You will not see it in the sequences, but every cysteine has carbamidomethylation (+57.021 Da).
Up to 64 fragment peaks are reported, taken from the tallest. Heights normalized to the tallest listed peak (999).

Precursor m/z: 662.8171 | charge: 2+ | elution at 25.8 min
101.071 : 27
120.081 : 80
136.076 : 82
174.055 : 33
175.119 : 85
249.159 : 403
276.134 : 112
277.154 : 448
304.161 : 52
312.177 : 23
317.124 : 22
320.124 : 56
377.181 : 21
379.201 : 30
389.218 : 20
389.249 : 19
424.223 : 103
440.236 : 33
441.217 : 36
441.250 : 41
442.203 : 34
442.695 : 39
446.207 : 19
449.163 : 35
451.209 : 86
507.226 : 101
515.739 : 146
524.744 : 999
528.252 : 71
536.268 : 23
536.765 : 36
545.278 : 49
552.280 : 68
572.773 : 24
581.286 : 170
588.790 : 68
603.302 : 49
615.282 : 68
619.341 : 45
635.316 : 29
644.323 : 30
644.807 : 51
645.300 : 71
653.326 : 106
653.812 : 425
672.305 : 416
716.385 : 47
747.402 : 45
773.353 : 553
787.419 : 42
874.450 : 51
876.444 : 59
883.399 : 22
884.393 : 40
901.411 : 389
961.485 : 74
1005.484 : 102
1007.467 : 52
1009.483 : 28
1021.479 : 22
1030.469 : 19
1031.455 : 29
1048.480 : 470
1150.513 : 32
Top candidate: YLFQTGSSHER
ID confidence: near certain
Chemical formula: C58H85N17O19 | Precursor mass error: -0.8 ppm | Bonds covered: 10 of 10 | Observed mass: 1323.620 Da
Peak assignments:
175.119 → y(1) +R
304.161 → y(2) +E
441.217 → y(3) +H
528.252 → y(4) +S
615.282 → y(5) +S
672.305 → y(6) +G
773.353 → y(7) +T
901.411 → y(8) +Q
451.209 → y(8)(2+)
1048.480 → y(9) +F
524.744 → y(9)(2+)
581.286 → y(10)(2+) +L
277.154 → b(2) +YL
424.223 → b(3) +F
552.280 → b(4) +Q
653.326 → b(5) +T
1021.479 → b(9)
1150.513 → b(10) +E
883.399 → y(8)-H2O
442.203 → y(8)-H2O(2+)
442.695 → y(8)-NH3(2+)
1030.469 → y(9)-H2O
1031.455 → y(9)-NH3
515.739 → y(9)-H2O(2+)
572.773 → y(10)-NH3(2+)
635.316 → b(5)-H2O
249.159 → a(2)
653.812 → precursor-H2O(2+)
276.134 → FQ internal
377.181 → FQT internal
389.218 → LFQ internal
101.071 → imm Q
120.081 → imm F
136.076 → imm Y

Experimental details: Conditions of this sample: run type: standard. The spectra were recorded with HCD fragmentation. The sample consists of synthetic peptides.